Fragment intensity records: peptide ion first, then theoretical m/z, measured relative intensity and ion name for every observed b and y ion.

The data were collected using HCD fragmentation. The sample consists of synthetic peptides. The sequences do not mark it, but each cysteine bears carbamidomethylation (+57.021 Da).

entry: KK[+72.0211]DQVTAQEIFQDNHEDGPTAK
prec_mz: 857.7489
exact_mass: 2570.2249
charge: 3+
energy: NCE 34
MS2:
- x = 147.113 h = 39 ion = y1
- x = 218.150 h = 34 ion = y2
- x = 319.198 h = 8 ion = y3
- x = 329.218 h = 31 ion = b2
- x = 386.714 h = 14 ion = b6^2
- x = 416.250 h = 13 ion = y4
- x = 422.232 h = 6 ion = b7^2
- x = 427.704 h = 10 ion = y8^2
- x = 444.245 h = 24 ion = b3
- x = 473.272 h = 100 ion = y5
- x = 484.725 h = 12 ion = y9^2
- x = 486.261 h = 15 ion = b8^2
- x = 542.239 h = 8 ion = y10^2
- x = 550.783 h = 28 ion = b9^2
- x = 572.304 h = 14 ion = b4
- x = 588.299 h = 33 ion = y6
- x = 606.268 h = 7 ion = y11^2
- x = 671.372 h = 44 ion = b5
- x = 679.802 h = 20 ion = y12^2
- x = 717.341 h = 32 ion = y7
- x = 736.344 h = 9 ion = y13^2
- x = 772.420 h = 35 ion = b6
- x = 800.866 h = 6 ion = y14^2
- x = 843.457 h = 44 ion = b7
- x = 854.400 h = 31 ion = y8
- x = 864.895 h = 4 ion = y15^2
- x = 900.413 h = 8 ion = y16^2
- x = 927.953 h = 4 ion = b15^2
- x = 950.937 h = 14 ion = y17^2
- x = 968.443 h = 30 ion = y9
- x = 971.516 h = 28 ion = b8
- x = 992.474 h = 7 ion = b16^2
- x = 1000.471 h = 3 ion = y18^2
- x = 1049.987 h = 15 ion = b17^2
- x = 1064.501 h = 5 ion = y19^2
- x = 1078.498 h = 12 ion = b18^2
- x = 1083.470 h = 50 ion = y10
- x = 1100.558 h = 77 ion = b9
- x = 1122.014 h = 6 ion = y20^2
- x = 1211.529 h = 35 ion = y11
- x = 1213.642 h = 20 ion = b10
- x = 1358.597 h = 74 ion = y12
- x = 1471.681 h = 16 ion = y13
- x = 1600.724 h = 13 ion = y14
- x = 1603.796 h = 6 ion = b13
- x = 1717.839 h = 4 ion = b14
- x = 1728.782 h = 6 ion = y15

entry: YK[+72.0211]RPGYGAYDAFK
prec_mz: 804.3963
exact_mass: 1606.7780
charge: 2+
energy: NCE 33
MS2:
- x = 147.113 h = 45 ion = y1
- x = 294.181 h = 46 ion = y2
- x = 364.187 h = 8 ion = b2
- x = 365.218 h = 28 ion = y3
- x = 447.727 h = 5 ion = b7^2
- x = 480.245 h = 13 ion = y4
- x = 483.246 h = 11 ion = b8^2
- x = 520.288 h = 27 ion = b3
- x = 564.777 h = 3 ion = b9^2
- x = 622.291 h = 28 ion = b10^2
- x = 643.309 h = 6 ion = y5
- x = 657.809 h = 10 ion = b11^2
- x = 674.362 h = 3 ion = b5
- x = 722.865 h = 2 ion = y12^2
- x = 771.367 h = 4 ion = y7
- x = 837.425 h = 8 ion = b6
- x = 894.447 h = 6 ion = b7
- x = 934.430 h = 2 ion = y8
- x = 965.484 h = 19 ion = b8
- x = 991.452 h = 2 ion = y9
- x = 1088.505 h = 20 ion = y10
- x = 1128.547 h = 9 ion = b9
- x = 1243.574 h = 100 ion = b10
- x = 1314.611 h = 38 ion = b11
- x = 1461.680 h = 17 ion = b12

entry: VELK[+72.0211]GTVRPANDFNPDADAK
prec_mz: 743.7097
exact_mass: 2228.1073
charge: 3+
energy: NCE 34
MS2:
- x = 147.113 h = 33 ion = y1
- x = 218.150 h = 59 ion = y2
- x = 229.118 h = 100 ion = b2
- x = 333.177 h = 20 ion = y3
- x = 342.202 h = 9 ion = b3
- x = 404.214 h = 32 ion = y4
- x = 519.241 h = 4 ion = y5
- x = 542.318 h = 3 ion = b4
- x = 616.294 h = 48 ion = y6
- x = 715.837 h = 3 ion = y13^2
- x = 730.337 h = 7 ion = y7
- x = 765.371 h = 10 ion = y14^2
- x = 815.895 h = 8 ion = y15^2
- x = 844.405 h = 85 ion = y16^2
- x = 877.405 h = 18 ion = y8
- x = 944.463 h = 36 ion = y17^2
- x = 955.557 h = 3 ion = b8
- x = 1001.005 h = 35 ion = y18^2
- x = 1065.527 h = 6 ion = y19^2
- x = 1274.565 h = 9 ion = y12
- x = 1352.717 h = 3 ion = b12
- x = 1613.828 h = 3 ion = b14

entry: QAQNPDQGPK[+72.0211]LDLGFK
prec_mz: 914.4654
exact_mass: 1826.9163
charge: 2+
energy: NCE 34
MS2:
- x = 147.113 h = 23 ion = y1
- x = 200.103 h = 25 ion = b2
- x = 294.181 h = 13 ion = y2
- x = 328.162 h = 36 ion = b3
- x = 351.203 h = 33 ion = y3
- x = 442.204 h = 9 ion = b4
- x = 464.287 h = 48 ion = y4
- x = 579.314 h = 40 ion = y5
- x = 654.284 h = 4 ion = b6
- x = 692.398 h = 31 ion = y6
- x = 693.867 h = 20 ion = y12^2
- x = 892.514 h = 5 ion = y7
- x = 989.567 h = 45 ion = y8
- x = 1046.588 h = 86 ion = y9
- x = 1174.647 h = 14 ion = y10
- x = 1289.674 h = 22 ion = y11
- x = 1386.726 h = 100 ion = y12
- x = 1500.769 h = 16 ion = y13

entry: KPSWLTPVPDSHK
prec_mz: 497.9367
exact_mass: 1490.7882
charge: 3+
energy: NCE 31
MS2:
- x = 147.113 h = 23 ion = y1
- x = 226.155 h = 10 ion = b2
- x = 284.172 h = 8 ion = y2
- x = 292.145 h = 20 ion = y5^2
- x = 357.203 h = 4 ion = b6^2
- x = 371.204 h = 30 ion = y3
- x = 390.206 h = 7 ion = y7^2
- x = 405.729 h = 5 ion = b7^2
- x = 440.730 h = 2 ion = y8^2
- x = 486.231 h = 15 ion = y4
- x = 497.272 h = 4 ion = y9^2
- x = 503.790 h = 2 ion = b9^2
- x = 583.283 h = 100 ion = y5
- x = 612.350 h = 33 ion = b5
- x = 682.352 h = 4 ion = y6
- x = 682.354 h = 4 ion = y12^2
- x = 713.398 h = 47 ion = b6
- x = 779.405 h = 30 ion = y7
- x = 810.451 h = 1 ion = b7
- x = 909.519 h = 4 ion = b8

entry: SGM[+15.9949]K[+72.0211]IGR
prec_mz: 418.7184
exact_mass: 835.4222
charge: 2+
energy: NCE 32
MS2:
- x = 145.061 h = 24 ion = b2
- x = 175.119 h = 33 ion = y1
- x = 232.140 h = 96 ion = y2
- x = 273.174 h = 3 ion = y4^2
- x = 292.096 h = 17 ion = b3
- x = 345.224 h = 76 ion = y3
- x = 346.692 h = 31 ion = y5^2
- x = 375.202 h = 19 ion = y6^2
- x = 492.212 h = 13 ion = b4
- x = 545.341 h = 100 ion = y4
- x = 605.296 h = 2 ion = b5
- x = 662.318 h = 2 ion = b6
- x = 692.376 h = 21 ion = y5
- x = 749.397 h = 6 ion = y6

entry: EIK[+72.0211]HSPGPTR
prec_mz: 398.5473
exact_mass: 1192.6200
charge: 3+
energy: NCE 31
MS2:
- x = 175.119 h = 49 ion = y1
- x = 187.113 h = 26 ion = y3^2
- x = 215.624 h = 2 ion = y4^2
- x = 243.134 h = 6 ion = b2
- x = 264.150 h = 41 ion = y5^2
- x = 276.167 h = 22 ion = y2
- x = 307.666 h = 1 ion = y6^2
- x = 373.219 h = 100 ion = y3
- x = 376.196 h = 22 ion = y7^2
- x = 430.241 h = 76 ion = y4
- x = 476.254 h = 45 ion = y8^2
- x = 527.294 h = 69 ion = y5
- x = 532.796 h = 3 ion = y9^2
- x = 614.326 h = 22 ion = y6
- x = 667.341 h = 1 ion = b5
- x = 751.385 h = 5 ion = y7
- x = 821.415 h = 1 ion = b7

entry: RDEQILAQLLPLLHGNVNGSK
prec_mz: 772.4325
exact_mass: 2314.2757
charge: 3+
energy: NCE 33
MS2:
- x = 147.113 h = 14 ion = y1
- x = 234.145 h = 2 ion = y2
- x = 272.135 h = 1 ion = b2
- x = 291.166 h = 4 ion = y3
- x = 321.664 h = 5 ion = b5^2
- x = 378.206 h = 24 ion = b6^2
- x = 401.178 h = 3 ion = b3
- x = 405.209 h = 6 ion = y4
- x = 406.704 h = 14 ion = y8^2
- x = 413.725 h = 33 ion = b7^2
- x = 463.246 h = 6 ion = y9^2
- x = 477.754 h = 9 ion = b8^2
- x = 504.278 h = 3 ion = y5
- x = 519.788 h = 4 ion = y10^2
- x = 529.237 h = 8 ion = b4
- x = 534.296 h = 14 ion = b9^2
- x = 568.315 h = 37 ion = y11^2
- x = 590.838 h = 2 ion = b10^2
- x = 618.321 h = 7 ion = y6
- x = 624.857 h = 5 ion = y12^2
- x = 642.321 h = 30 ion = b5
- x = 675.342 h = 32 ion = y7
- x = 745.428 h = 1 ion = y14^2
- x = 755.405 h = 30 ion = b6
- x = 812.401 h = 42 ion = y8
- x = 820.978 h = 1 ion = b14^2
- x = 826.442 h = 25 ion = b7
- x = 906.510 h = 3 ion = b16^2
- x = 925.485 h = 18 ion = y9
- x = 954.500 h = 71 ion = b8
- x = 1038.569 h = 9 ion = y10
- x = 1041.576 h = 3 ion = b19^2
- x = 1067.584 h = 48 ion = b9
- x = 1135.622 h = 100 ion = y11
- x = 1180.668 h = 40 ion = b10
- x = 1248.706 h = 9 ion = y12
- x = 1361.790 h = 3 ion = y13
- x = 1390.805 h = 4 ion = b12
- x = 1503.889 h = 6 ion = b13

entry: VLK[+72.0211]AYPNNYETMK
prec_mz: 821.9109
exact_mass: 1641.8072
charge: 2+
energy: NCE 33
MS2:
- x = 147.113 h = 11 ion = y1
- x = 213.160 h = 10 ion = b2
- x = 278.153 h = 3 ion = y2
- x = 379.201 h = 10 ion = y3
- x = 413.276 h = 43 ion = b3
- x = 484.313 h = 13 ion = b4
- x = 498.726 h = 2 ion = y8^2
- x = 508.244 h = 10 ion = y4
- x = 580.258 h = 5 ion = y9^2
- x = 647.376 h = 3 ion = b5
- x = 671.307 h = 7 ion = y5
- x = 683.338 h = 2 ion = b11^2
- x = 785.350 h = 8 ion = y6
- x = 899.393 h = 7 ion = y7
- x = 996.445 h = 100 ion = y8
- x = 1159.509 h = 40 ion = y9
- x = 1230.546 h = 33 ion = y10
- x = 1430.662 h = 9 ion = y11

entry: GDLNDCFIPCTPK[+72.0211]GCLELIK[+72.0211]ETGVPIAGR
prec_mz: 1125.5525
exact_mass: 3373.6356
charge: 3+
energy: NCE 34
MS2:
- x = 175.119 h = 32 ion = y1
- x = 232.140 h = 13 ion = y2
- x = 303.178 h = 9 ion = y3
- x = 513.314 h = 100 ion = y5
- x = 612.383 h = 10 ion = y6
- x = 669.404 h = 29 ion = y7
- x = 770.452 h = 31 ion = y8
- x = 899.495 h = 33 ion = y9
- x = 1099.611 h = 49 ion = y10
- x = 1212.695 h = 15 ion = y11
- x = 1325.779 h = 10 ion = y12
- x = 1454.821 h = 8 ion = y13

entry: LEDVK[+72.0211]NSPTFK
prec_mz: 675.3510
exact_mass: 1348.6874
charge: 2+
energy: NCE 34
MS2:
- x = 147.113 h = 49 ion = y1
- x = 243.134 h = 30 ion = b2
- x = 294.181 h = 12 ion = y2
- x = 358.161 h = 32 ion = b3
- x = 447.240 h = 63 ion = y7^2
- x = 492.282 h = 31 ion = y4
- x = 579.314 h = 12 ion = y5
- x = 657.345 h = 9 ion = b5
- x = 693.357 h = 22 ion = y6
- x = 893.473 h = 100 ion = y7
- x = 992.541 h = 9 ion = y8
- x = 1107.568 h = 34 ion = y9
- x = 1236.611 h = 12 ion = y10